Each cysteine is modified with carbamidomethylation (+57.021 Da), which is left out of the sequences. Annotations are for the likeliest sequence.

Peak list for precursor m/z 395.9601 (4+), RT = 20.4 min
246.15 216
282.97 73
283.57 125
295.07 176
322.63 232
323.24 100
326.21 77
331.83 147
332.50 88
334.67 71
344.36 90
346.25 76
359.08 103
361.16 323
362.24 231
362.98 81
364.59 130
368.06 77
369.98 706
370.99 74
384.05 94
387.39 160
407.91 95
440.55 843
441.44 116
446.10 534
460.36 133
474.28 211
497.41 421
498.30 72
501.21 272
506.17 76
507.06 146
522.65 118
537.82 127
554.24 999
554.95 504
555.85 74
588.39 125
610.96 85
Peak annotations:
y2+ +VK	246.15
y3+ +D	361.16
y4+ +L	474.28
y5+ +N	588.39
y6++ +V	344.36
b8++	497.41
b9++ +N	554.24
b9+++	369.98
b10++ +L	610.96
b11+++ +D	446.10
What it could be:
1. MEKDRFSVNLDVK, almost certain
Mass error: +5.3 ppm | Explained intensity: 44% | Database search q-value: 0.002 | Taxon: Rattus norvegicus | Observed mass: 1579.811 Da

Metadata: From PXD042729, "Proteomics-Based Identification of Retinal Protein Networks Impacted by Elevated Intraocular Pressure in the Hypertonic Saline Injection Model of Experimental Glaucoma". Origin (species): Rattus norvegicus. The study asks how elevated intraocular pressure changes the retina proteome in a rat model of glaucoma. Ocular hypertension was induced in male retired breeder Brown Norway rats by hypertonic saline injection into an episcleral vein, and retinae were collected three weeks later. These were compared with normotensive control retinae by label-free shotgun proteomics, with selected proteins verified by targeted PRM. Sample conditions: strain: Brown Norway; material: retina. Proteins were cut into peptides with trypsin. Tandem mass spectra were obtained on LTQ Orbitrap Velos. Low-resolution MS/MS; allow 0.5 m/z on fragment masses.